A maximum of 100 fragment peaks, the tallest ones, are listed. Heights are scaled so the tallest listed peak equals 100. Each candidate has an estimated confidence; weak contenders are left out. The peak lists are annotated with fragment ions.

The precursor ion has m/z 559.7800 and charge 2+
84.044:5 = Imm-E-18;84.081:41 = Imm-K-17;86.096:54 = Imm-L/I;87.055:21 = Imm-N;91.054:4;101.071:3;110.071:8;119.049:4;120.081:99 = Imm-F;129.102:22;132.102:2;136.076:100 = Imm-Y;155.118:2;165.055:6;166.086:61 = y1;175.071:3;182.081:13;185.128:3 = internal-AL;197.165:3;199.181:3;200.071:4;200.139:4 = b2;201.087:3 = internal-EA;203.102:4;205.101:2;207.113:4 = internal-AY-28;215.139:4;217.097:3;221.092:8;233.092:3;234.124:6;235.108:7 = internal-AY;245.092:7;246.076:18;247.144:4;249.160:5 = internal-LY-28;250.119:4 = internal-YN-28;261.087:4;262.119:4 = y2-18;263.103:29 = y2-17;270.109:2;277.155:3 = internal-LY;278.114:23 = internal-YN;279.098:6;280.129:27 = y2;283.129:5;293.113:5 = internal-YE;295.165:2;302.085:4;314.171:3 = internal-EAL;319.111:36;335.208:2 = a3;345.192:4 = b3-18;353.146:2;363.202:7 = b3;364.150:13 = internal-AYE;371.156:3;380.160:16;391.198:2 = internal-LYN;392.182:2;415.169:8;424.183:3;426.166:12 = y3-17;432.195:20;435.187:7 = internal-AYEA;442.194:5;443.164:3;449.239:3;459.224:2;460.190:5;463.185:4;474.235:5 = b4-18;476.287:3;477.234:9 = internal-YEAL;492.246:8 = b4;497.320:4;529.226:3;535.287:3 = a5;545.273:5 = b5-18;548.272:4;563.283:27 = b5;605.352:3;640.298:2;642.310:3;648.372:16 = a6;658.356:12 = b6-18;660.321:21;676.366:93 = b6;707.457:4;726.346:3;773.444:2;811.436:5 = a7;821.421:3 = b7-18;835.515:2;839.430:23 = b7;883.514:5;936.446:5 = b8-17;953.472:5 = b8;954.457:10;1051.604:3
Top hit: KAYEALYNF
Estimated confidence: 99%
Elemental formula: C54H75N11O15
Calculated mass: 1117.5444 Da
Mass error: +0.9 ppm
Intensity explained: 69%
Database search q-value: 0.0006
Protein match: Activating signal cointegrator 1 complex subunit 3 (ASCC3, Q8N3C0)
Location: 1316-1324

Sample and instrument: The study's record names Homo sapiens and Human immunodeficiency virus 1. Experimental condition: strain: CD4.221-C*12:02; material: B lymphoblastoid cells; treatment: HIV-1 NL4-3 PolV472A infection; genotype: virus Pol V472A mutant; time: 3 days post infection; extract: HLA class I peptides (W6/32 immunoprecipitation); fraction: even fraction pool. Protease treatment was omitted before the peptides were measured. Run on Q Exactive HF.